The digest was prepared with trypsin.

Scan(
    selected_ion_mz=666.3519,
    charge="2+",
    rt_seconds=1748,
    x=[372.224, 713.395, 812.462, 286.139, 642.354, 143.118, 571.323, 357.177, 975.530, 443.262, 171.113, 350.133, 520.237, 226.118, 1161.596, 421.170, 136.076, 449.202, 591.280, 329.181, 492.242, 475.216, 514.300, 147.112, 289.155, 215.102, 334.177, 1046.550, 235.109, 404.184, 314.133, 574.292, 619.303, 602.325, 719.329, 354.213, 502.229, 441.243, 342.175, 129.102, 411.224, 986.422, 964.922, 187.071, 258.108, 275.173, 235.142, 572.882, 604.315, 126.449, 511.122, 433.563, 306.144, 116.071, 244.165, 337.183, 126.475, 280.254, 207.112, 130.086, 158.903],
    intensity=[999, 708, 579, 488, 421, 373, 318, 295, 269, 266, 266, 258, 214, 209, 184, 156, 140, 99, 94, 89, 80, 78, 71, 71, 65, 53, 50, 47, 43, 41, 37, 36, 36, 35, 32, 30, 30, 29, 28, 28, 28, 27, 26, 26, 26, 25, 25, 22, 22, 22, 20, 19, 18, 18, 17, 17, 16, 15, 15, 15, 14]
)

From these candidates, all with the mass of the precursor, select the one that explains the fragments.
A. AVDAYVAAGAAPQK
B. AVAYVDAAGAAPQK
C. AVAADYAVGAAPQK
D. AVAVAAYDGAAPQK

A

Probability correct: 99%
Annotated peaks:
y1-18 129.102
y1-17 130.086
immonium Y 136.076
a2 143.118
y1 147.112
b2 171.113
DA internal 187.071
AY-28 internal 207.112
VD internal 215.102
PQ internal 226.118
AY internal 235.109
y2 275.173
b3 286.139
a4 329.181
AYV internal 334.177
DAY internal 350.133
y3-18 354.213
b4 357.177
y3 372.224
y4 443.262
VDAY internal 449.202
a5 492.242
b5-18 502.229
y5 514.300
b5 520.237
y6 571.323
b6 619.303
y7 642.354
y8 713.395
y9 812.462
y10 975.530
y11 1046.550
y12 1161.596